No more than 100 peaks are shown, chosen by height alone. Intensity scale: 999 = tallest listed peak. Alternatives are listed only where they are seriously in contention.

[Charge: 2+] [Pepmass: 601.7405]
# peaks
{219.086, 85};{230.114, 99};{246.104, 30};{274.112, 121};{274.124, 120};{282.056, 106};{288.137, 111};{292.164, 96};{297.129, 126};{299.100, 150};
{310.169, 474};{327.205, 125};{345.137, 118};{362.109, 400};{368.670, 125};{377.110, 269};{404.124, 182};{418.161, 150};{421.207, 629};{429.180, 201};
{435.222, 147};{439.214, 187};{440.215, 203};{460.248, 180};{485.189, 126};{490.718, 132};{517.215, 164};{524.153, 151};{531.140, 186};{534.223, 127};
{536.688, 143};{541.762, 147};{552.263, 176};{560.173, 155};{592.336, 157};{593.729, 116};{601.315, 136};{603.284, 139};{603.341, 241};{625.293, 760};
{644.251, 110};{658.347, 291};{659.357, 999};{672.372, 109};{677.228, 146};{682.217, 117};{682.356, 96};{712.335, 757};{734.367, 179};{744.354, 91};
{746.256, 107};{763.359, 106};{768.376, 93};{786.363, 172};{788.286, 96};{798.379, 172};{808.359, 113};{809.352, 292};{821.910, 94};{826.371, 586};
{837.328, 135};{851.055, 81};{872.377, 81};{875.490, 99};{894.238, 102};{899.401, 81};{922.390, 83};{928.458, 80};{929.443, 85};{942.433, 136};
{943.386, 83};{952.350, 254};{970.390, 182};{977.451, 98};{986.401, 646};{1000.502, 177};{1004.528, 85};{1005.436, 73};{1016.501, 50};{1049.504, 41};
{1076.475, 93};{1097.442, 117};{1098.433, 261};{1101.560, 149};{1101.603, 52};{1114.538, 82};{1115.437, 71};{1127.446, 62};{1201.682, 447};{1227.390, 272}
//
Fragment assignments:
y2-H2O: 292.164
y2: 310.169
int(C(cam)NS): 362.109
b3: 377.110
y3-H2O: 421.207
y3: 439.214
y7-NH3²⁺: 485.189
b5-H2O: 560.173
y4: 625.293
y5: 712.335
b6-H2O: 746.256
y6-H2O: 808.359
y6-NH3: 809.352
y6: 826.371
y7: 986.401
y8-H2O: 1097.442
y8-NH3: 1098.433
y8: 1115.437
Leading candidate: SEC(cam)NSWEYK
Confidence in the match: firm
Lower-ranked matches: nothing close
Share of listed intensity explained: 37% | Backbone bonds with an ion: 7 of 8 | Source protein: Beta-defensin 18 (Defb18, Q30KP5) | Species: Mus musculus | Neutral mass: 1201.466 Da

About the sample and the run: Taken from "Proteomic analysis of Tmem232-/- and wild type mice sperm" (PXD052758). The biological source of the sample is Mus musculus. Sample conditions: material: sperm from caudal epididymis; time: 8 weeks old; multiplexed genotypes: Tmem232 knockout and wild type. Digestion of the proteins employed trypsin. Instrument for these spectra: timsTOF Pro. These are deconvoluted peaks, so an ion of higher charge, the precursor included, can appear at its 1+ m/z.